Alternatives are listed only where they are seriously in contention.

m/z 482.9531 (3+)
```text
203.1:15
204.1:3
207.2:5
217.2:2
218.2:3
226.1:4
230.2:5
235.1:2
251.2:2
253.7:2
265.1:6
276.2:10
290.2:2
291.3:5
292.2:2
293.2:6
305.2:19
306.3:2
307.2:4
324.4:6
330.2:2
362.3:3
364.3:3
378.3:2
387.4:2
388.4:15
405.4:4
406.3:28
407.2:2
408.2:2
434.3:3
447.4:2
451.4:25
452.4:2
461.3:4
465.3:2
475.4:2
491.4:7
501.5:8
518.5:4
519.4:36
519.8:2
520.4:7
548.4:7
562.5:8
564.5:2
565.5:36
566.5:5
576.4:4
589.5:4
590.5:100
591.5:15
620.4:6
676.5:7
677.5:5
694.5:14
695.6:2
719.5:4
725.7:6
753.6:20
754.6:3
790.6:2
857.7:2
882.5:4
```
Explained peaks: 451.4 y1 +K[TMTpro] | 565.5 y2 +N | 694.5 y3 +E | 406.3 b1 +[TMTpro]-T | 519.4 b2 +I | 590.5 b3 +A | 753.6 b4 +Y | 882.5 b5 +E | 434.3 y1-NH3 | 548.4 y2-NH3 | 676.5 y3-H2O | 378.3 a1 | 491.4 a2 | 562.5 a3 | 407.2 b1 13C | 452.4 y1 13C | 566.5 y2 13C | 591.5 b3 13C | 695.6 y3 13C | 754.6 b4 13C
Call: [TMTpro]-TIAYENK[TMTpro] (prob. 0.99)
Modifications: a TMTpro tag on the N-terminus and a TMTpro tag on K7 | Theoretical neutral mass: 1445.8375 Da | Precursor error: -0.0 ppm | Share of listed intensity explained: 61% | Bonds covered: 6 of 6 | Species: Homo sapiens

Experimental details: The sample derives from Homo sapiens. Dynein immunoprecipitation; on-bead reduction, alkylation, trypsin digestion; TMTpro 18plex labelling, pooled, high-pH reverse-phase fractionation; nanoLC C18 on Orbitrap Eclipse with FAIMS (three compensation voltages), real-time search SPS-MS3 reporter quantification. Peptides were produced with trypsin as the protease. Which instrument and fragmentation? Orbitrap Eclipse and HCD. Fragment tolerance: 0.5 m/z.